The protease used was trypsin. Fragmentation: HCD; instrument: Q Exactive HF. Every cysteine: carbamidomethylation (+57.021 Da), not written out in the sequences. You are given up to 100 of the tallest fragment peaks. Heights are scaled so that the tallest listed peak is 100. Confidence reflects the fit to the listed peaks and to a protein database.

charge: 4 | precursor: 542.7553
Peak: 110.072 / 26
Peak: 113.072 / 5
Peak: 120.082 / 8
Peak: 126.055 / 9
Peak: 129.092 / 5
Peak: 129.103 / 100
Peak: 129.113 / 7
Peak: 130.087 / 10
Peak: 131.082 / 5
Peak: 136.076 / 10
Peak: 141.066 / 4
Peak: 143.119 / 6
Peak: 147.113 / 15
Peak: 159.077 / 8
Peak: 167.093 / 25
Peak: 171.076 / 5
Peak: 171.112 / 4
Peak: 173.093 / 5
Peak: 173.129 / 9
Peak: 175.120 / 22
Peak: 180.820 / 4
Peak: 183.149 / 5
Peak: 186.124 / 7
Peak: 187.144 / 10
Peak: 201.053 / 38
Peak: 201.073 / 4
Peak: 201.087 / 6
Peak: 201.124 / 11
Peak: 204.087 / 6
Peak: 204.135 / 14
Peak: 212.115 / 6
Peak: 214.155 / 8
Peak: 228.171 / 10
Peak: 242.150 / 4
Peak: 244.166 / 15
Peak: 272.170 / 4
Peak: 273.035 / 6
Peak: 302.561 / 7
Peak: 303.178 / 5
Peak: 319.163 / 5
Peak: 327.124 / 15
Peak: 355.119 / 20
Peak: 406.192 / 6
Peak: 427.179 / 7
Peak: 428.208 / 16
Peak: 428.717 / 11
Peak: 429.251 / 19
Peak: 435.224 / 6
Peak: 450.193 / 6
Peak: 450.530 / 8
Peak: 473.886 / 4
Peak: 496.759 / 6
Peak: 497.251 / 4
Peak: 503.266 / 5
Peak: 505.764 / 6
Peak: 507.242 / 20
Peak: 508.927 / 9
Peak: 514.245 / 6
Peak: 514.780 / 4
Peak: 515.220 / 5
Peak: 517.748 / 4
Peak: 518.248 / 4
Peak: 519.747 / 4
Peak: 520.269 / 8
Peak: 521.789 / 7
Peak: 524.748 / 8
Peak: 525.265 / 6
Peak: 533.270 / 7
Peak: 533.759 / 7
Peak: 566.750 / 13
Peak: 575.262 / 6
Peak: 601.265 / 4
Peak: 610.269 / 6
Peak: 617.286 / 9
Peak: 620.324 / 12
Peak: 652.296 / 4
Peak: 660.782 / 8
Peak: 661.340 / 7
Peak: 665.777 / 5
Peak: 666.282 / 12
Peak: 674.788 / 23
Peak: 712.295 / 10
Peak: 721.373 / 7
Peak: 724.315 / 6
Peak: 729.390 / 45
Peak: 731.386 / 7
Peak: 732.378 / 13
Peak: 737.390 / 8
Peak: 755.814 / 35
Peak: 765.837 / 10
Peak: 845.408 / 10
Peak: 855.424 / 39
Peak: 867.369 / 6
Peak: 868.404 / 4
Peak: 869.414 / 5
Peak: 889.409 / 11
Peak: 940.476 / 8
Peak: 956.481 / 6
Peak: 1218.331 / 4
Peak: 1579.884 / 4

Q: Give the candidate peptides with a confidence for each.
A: {"RNEDNTHHQSEVTLTSDGK": 0.99}

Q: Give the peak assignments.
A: 110.072 is immonium H; 129.103 is y1-H2O; 129.113 is a1; 130.087 is y1-NH3; 147.113 is y1; 186.124 is y2-H2O; 204.135 is y2; 319.163 is y3; 406.192 is y4; 450.193 is b11³⁺; 450.530 is b11³⁺ M+1; 507.242 is y5; 515.220 is b4; 566.750 is b9²⁺; 601.265 is b10-H2O²⁺; 610.269 is b10²⁺; 617.286 is b16³⁺; 620.324 is y6; 665.777 is b11-H2O²⁺; 666.282 is b11-NH3²⁺; 674.788 is b11²⁺; 712.295 is b6-H2O; 721.373 is y7; 724.315 is b12²⁺; 765.837 is b13-H2O²⁺; 867.369 is b7